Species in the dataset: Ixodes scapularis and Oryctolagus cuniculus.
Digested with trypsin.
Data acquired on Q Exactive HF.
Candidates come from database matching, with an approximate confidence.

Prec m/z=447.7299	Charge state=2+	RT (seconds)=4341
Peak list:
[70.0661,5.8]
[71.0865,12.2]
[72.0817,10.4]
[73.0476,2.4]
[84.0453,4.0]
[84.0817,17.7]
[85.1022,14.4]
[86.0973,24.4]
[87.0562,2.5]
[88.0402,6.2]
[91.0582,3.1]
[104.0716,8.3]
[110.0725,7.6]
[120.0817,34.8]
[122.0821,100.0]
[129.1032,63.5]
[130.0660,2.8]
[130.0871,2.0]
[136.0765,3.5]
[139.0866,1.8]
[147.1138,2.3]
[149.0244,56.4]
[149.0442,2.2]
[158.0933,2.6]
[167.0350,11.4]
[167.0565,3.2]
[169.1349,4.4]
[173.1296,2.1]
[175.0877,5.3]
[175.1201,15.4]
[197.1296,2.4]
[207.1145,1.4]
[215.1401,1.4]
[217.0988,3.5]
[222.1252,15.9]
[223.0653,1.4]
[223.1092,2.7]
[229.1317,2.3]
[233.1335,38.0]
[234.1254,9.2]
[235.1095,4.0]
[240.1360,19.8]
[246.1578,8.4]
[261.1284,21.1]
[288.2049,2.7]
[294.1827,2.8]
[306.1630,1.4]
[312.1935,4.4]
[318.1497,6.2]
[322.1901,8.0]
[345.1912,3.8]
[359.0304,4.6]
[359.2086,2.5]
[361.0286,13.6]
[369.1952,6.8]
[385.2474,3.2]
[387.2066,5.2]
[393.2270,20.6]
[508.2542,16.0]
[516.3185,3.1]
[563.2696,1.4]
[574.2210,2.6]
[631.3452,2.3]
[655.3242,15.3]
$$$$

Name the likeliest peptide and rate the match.
[Gln->pyro-Glu]-QKFDFAR (almost certain, 99%)

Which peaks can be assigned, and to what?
[(175.12, "y1"), (246.16, "y2"), (393.23, "y3"), (508.25, "y4"), (655.32, "y5"), (240.14, "b2"), (387.21, "b3"), (158.09, "y1-NH3"), (229.13, "y2-NH3"), (222.13, "b2-H2O"), (223.11, "b2-NH3"), (369.20, "b3-H2O"), (84.05, "a1"), (359.21, "a3"), (84.08, "K-NH3 immonium"), (88.04, "D immonium"), (120.08, "F immonium")]

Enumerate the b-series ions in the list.
b2 and b3.

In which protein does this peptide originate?
Hemelipoglycoprotein, putative (IscW_ISCW012423, B7QGE2, Ixodes scapularis), residues 663 to 669.